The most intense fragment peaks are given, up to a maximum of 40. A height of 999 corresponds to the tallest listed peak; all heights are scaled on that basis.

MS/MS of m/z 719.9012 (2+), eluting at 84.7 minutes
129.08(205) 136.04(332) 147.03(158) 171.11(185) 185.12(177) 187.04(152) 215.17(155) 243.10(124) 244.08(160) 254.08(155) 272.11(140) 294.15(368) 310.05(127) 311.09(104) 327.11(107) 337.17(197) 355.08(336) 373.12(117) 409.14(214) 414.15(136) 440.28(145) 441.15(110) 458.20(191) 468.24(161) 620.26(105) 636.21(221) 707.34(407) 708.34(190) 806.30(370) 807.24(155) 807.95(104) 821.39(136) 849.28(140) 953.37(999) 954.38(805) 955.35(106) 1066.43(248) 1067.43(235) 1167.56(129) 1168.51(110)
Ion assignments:
ion	m/z
y(1) +K	147.03
y(2) +F	294.15
y(3) +D	409.14
y(5) +NL	636.21
y(6) +A	707.34
y(7) +V	806.30
y(8) +F	953.37
y(9) +I	1066.43
y(10) +T	1167.56
b(2) +LG	171.11
b(3) +T	272.11
b(4) +T	373.12
y(1)-H2O	129.08
b(3)-H2O	254.08
b(4)-H2O	355.08
b(5)-H2O	468.24
a(3)	244.08
a(5)	458.20
y(6) isotope	708.34
y(7) isotope	807.24
y(10) isotope	1168.51
Putative peptide: LGTTIFVANLDFK, probability 99%
Modifications: none; Elemental formula: C68H107N15O19; Calculated mass: 1437.7868 Da; Mass error: +0.8 ppm; Intensity explained: 60%; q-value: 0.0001

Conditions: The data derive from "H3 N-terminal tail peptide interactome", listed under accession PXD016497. Sample species: Xenopus laevis. Recorded for this sample: material: egg extract; extract: biotinylated H3.3 N-terminal tail peptide pull-down, streptavidin beads. Digest: trypsin. Fragmentation was carried out by HCD, with Orbitrap Fusion as the instrument. Low-resolution MS/MS; allow 0.5 m/z on fragment masses.